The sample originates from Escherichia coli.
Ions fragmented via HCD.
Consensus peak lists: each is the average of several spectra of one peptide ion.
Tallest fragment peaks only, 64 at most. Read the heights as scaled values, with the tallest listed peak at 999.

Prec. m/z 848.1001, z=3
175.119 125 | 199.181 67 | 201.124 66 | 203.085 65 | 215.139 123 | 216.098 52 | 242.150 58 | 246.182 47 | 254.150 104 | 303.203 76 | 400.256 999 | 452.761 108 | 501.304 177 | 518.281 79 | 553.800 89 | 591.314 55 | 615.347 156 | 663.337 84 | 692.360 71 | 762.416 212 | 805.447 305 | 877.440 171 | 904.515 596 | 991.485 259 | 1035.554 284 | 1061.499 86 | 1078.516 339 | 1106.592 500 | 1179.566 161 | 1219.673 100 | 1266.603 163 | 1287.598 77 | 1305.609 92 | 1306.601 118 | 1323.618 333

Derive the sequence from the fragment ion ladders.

Precursor at m/z 848.1001 and 3+, hence neutral mass 2541.278 Da.

y ladder as read from the C-terminus, with water plus a proton (19.018) as the base:
y2 246.182: +227.164 = a mass that would fit K + V
y3 303.203: +57.021 = G
y4 400.256: +97.053 = P
y5 501.304: +101.048 = T
y6 615.347: +114.043 = N
y7 762.416: +147.069 = F
y8 877.440: +115.024 = D
y9 991.485: +114.045 = N
y10 1078.516: +87.031 = S
y11 1179.566: +101.050 = T
y12 1266.603: +87.037 = S
y13 1323.618: +57.015 = G
Interval from the last y ion to the full peptide (MH+): 1218.67 = an unresolved gap

The b-ion series, read from the N-terminus, with a start of 1.007 (one proton):
b? 591.314: +590.307 = an unresolved gap
b? 692.360: +101.046 = T
b? 805.447: +113.087 = L/I
b? 904.515: +99.068 = V
b? 1035.554: +131.039 = M
b? 1106.592: +71.038 = A
b? 1219.673: +113.081 = L/I

Putting the steps together: [590.307]TLVMALGSTSNDFNTPG[227.164]. This is not a full sequence. L stands for leucine or isoleucine, which have the same mass.

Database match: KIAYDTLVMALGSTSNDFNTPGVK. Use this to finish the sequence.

Gap 590.307 -> KIAYD (590.306)
Gap 227.164 -> VK (227.163)
Whole peptide: calculated 2541.278 Da, measured 2541.278.

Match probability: 99%
Peak assignments:
- y2 +VK, 246.182
- y3 +G, 303.203
- y4 +P, 400.256
- y5 +T, 501.304
- y6 +N, 615.347
- y7 +F, 762.416
- y8 +D, 877.440
- y9 +N, 991.485
- y10 +S, 1078.516
- y11 +T, 1179.566
- y12 +S, 1266.603
- y13 +G, 1323.618
- b5, 591.314
- b6 +T, 692.360
- b7 +L, 805.447
- b8 +V, 904.515
- b8^2+, 452.761
- b9 +M, 1035.554
- b9^2+, 518.281
- b10 +A, 1106.592
- b10^2+, 553.800
- b11 +L, 1219.673
- y5-18^2+, 242.150
- y10-17, 1061.499
- y13-18, 1305.609
- y13-17, 1306.601
- int MA, 203.085
- int TL, 215.139
- int NT, 216.098
- int PGV, 254.150